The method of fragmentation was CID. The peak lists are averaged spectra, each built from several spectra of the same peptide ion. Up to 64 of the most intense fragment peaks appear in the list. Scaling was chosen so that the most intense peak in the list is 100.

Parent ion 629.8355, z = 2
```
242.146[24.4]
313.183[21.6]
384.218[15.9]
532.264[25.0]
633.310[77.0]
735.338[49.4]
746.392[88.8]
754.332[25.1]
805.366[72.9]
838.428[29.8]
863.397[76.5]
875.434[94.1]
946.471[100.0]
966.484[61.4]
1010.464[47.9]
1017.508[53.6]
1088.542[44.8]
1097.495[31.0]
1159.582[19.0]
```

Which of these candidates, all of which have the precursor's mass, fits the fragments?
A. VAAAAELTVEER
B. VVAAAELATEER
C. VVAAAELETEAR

A. b and y ions with a match: 11 for A, 1 for B and 1 for C.

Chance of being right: 99%
Peaks accounted for: 242.146 (b3+), 313.183 (b4+), 384.218 (b5+), 532.264 (y4+), 633.310 (y5+), 746.392 (y6+), 875.434 (y7+), 946.471 (y8+), 1017.508 (y9+), 1088.542 (y10+), 1159.582 (y11+)